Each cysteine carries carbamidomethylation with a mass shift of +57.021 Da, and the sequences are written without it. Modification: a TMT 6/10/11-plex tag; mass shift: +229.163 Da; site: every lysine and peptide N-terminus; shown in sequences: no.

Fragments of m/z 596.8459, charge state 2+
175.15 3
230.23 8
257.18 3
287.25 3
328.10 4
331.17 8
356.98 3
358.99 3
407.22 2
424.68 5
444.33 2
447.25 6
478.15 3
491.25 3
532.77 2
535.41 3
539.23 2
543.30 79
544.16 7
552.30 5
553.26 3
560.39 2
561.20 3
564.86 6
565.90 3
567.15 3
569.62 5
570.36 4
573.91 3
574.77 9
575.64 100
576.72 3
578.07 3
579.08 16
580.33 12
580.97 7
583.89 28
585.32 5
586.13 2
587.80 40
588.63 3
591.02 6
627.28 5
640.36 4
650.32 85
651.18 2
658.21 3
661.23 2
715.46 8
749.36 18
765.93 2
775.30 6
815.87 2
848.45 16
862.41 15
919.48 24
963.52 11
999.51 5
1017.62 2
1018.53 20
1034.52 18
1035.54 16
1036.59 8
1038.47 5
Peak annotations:
y1 +R 175.15
y4 +VAV 444.33
y5 +V 543.30
y7 +GD 715.46
y8 +F 862.41
b1 +T 331.17
b2 +F 478.15
b3 +G 535.41
b4 +D 650.32
b5 +V 749.36
b6 +V 848.45
b7 +A 919.48
b8 +V 1018.53
y2-NH3 257.18
y3-NH3 328.10
y6-H2O 640.36
precursor-H2O(2+) 587.80
y5 13C 544.16
b4 13C 651.18
Suggested sequence: TFGDVVAVR - 0.99
Chemical formula: C51[13C]4H90N13[15N]O15; Backbone bonds with an ion: 8 of 8; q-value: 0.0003; Precursor neutral mass: 1191.677 Da; Order taken from the database: none

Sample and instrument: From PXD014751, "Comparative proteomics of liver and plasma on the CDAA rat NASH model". In terms of species, the sample is from Rattus norvegicus. Protein cleavage by trypsin. Acquisition details: instrument Orbitrap Fusion Lumos, fragmentation CID. Fragment m/z values are accurate only to about 0.5.